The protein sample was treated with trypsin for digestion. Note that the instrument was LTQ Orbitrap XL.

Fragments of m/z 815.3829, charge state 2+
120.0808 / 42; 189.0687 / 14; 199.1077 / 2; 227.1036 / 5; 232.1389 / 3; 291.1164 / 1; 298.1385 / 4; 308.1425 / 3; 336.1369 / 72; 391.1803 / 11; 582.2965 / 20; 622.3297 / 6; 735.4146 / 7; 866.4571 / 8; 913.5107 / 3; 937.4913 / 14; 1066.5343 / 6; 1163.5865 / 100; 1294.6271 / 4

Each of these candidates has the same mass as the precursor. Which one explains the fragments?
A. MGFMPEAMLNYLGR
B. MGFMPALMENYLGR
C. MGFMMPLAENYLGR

The answer is A. The b and y ion matches total 11 for A, 8 for B and 7 for C.

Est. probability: 0.99
Peak annotations: 232.1389: y(2); 622.3297: y(5); 735.4146: y(6); 866.4571: y(7); 937.4913: y(8); 1066.5343: y(9); 1163.5865: y(10); 582.2965: y(10)++; 1294.6271: y(11); 189.0687: b(2); 336.1369: b(3); 308.1425: a(3); 199.1077: internal PE-CO; 227.1036: internal PE; 298.1385: internal PEA; 120.0808: F immonium